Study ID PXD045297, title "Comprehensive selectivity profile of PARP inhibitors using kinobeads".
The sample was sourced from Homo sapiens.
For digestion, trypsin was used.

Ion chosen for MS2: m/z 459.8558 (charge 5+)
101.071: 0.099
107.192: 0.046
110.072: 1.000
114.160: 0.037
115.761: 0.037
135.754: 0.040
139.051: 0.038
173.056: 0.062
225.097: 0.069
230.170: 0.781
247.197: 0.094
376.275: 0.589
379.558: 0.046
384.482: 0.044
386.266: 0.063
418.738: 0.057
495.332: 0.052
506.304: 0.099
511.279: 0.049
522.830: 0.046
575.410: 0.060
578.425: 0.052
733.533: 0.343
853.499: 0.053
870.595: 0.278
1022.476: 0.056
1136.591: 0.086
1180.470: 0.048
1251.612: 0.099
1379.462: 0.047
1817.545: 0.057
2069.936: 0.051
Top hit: (+229.16)-RHQQGQGDDSSHK(+229.16)K(+229.16)
How sure: 99%
Competing matches: none found
Mods: a TMT 6/10/11-plex tag on the N-terminus, a TMT 6/10/11-plex tag on K13 and a TMT 6/10/11-plex tag on K14; Intensity explained: 82%; Backbone bonds with an ion: 8 of 13; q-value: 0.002; Protein: Dual specificity tyrosine-phosphorylation-regulated kinase 1A (DYRK1A, Q13627); Protein's organism: Homo sapiens; Measured neutral mass: 2294.243 Da
Annotated peaks:
- 376.275: y1
- 733.533: y2
- 870.595: y3
- 522.830: y5(2+)
- 386.266: b1
- 418.738: b5(2+)
- 511.279: b7(2+)
- 1136.591: b8
- 1251.612: b9
- 506.304: b2-17
- 495.332: a2
- 173.056: int GD
- 225.097: int SH
- 101.071: imm(Q)
- 110.072: imm(H)
- 230.170: whole tag